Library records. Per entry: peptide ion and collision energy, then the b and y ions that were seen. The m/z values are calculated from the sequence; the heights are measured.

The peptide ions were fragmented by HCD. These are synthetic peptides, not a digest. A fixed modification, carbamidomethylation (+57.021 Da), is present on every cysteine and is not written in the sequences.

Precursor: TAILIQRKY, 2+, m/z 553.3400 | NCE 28
  173.09 (625) b2
  182.08 (52) y1
  286.18 (767) b3
  310.18 (60) y2
  354.21 (62) y5++
  398.76 (5) b7++
  399.26 (323) b4
  410.76 (314) y6++
  462.80 (57) b8++
  466.28 (124) y3
  467.30 (999) y7++
  502.82 (227) y8++
  512.34 (59) b5
  594.34 (517) y4
  707.42 (784) y5
  796.50 (45) b7
  820.50 (831) y6
  924.60 (15) b8
  933.59 (268) y7
  1004.63 (14) y8

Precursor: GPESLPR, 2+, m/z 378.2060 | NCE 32
  155.08 (472) b2
  175.12 (146) y1
  272.17 (327) y2
  284.12 (49) b3
  349.70 (151) y6++
  371.16 (11) b4
  385.26 (137) y3
  472.29 (999) y4
  601.33 (999) y5
  698.38 (10) y6

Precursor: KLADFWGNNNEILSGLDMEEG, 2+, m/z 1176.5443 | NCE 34
  205.08 (269) y2
  242.19 (155) b2
  313.22 (290) b3
  334.12 (342) y3
  428.25 (385) b4
  465.16 (294) y4
  575.32 (530) b5
  580.19 (50) y5
  580.78 (148) b10++
  645.30 (999) b11++
  701.84 (233) b12++
  750.30 (95) y7
  758.38 (91) b13++
  761.40 (808) b6
  801.90 (37) b14++
  818.42 (212) b7
  830.41 (57) b15++
  837.33 (249) y8
  932.46 (243) b8
  944.47 (38) b17++
  950.41 (174) y9
  1046.51 (212) b9
  1160.55 (183) b10
  1289.59 (565) b11
  1402.68 (420) b12
  1515.76 (132) b13

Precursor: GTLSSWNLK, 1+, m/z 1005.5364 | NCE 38
  147.11 (880) y1
  159.08 (441) b2
  260.20 (915) y2
  374.24 (999) y3
  560.32 (260) y4
  647.35 (235) y5

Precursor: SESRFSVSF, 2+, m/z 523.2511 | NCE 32
  166.09 (999) y1
  217.08 (115) b2
  253.12 (846) y2
  304.11 (5) b3
  347.66 (34) b6++
  352.19 (7) y3
  397.20 (15) b7++
  440.71 (36) b8++
  460.22 (90) b4
  607.28 (53) b5
  694.32 (387) b6
  742.39 (21) y6
  793.38 (757) b7
  829.42 (278) y7
  880.42 (428) b8
  958.46 (12) y8

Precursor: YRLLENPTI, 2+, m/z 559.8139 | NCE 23
  132.10 (99) y1
  233.15 (23) y2
  320.17 (28) b2
  330.20 (350) y3
  395.22 (92) b6++
  433.26 (13) b3
  443.74 (178) b7++
  444.25 (124) y4
  494.27 (444) b8++
  546.34 (70) b4
  675.38 (167) b5
  789.43 (999) b6
  799.46 (17) y7
  987.53 (200) b8